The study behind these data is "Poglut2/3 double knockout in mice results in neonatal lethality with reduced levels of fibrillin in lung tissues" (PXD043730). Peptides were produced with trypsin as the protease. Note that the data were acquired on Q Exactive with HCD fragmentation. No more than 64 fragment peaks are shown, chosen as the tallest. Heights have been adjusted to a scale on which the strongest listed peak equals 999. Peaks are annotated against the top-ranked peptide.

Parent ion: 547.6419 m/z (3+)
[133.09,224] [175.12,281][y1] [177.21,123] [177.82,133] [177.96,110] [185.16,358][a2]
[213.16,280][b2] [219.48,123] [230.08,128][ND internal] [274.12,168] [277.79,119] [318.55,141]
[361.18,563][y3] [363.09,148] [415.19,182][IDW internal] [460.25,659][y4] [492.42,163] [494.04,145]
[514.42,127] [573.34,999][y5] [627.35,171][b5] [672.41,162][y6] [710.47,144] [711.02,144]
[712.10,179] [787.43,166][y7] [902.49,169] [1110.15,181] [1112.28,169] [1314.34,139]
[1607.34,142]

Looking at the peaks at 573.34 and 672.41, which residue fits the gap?
Delta = 99.07; match: valine (V) (residue mass 99.07).

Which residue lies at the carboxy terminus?
Arginine, R.

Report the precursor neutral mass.
1639.904 Da, obtained as 3 × (m/z − 1.00728).

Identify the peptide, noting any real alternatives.
VLIDWINDVLVGER (prob. 0.99)

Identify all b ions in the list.
b2 and b5.

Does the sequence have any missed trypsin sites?
None present.

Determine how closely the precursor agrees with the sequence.
Theoretical m/z 547.6384; mass error +6.4 ppm.

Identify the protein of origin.
Alpha-parvin (Parva, Q9EPC1), residues 100 to 113.